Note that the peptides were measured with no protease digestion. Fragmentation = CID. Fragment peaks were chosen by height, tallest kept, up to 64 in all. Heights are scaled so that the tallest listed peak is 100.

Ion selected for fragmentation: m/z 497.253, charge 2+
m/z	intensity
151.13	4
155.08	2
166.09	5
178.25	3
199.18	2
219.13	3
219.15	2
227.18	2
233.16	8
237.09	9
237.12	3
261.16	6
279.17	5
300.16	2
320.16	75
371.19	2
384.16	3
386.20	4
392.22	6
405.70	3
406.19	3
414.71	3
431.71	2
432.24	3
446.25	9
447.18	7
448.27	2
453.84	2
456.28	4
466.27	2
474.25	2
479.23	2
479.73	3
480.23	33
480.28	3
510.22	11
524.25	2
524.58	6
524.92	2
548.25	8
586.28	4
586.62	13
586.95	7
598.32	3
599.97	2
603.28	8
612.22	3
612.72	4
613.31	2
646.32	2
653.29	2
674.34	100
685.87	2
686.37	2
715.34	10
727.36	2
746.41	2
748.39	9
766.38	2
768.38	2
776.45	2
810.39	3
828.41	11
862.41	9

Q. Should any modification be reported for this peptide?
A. No, there is none to report.

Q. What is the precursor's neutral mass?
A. The calculation (m/z − 1.00728) × 2 returns 992.491 Da.

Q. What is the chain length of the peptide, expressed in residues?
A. The peptide has 9 residues.

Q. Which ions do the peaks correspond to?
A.
y_1 +F	166.09
y_3 +PG	320.16
y_5 +PM	548.25
b_4	446.25
b_6 +PM	674.34
b_7^2 +P	386.20
b_8 +G	828.41
b_8^2	414.71
b_8-H2O^2	405.70
int. PG	155.08

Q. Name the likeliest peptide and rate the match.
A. ARAFPMPGF (confidence 95%)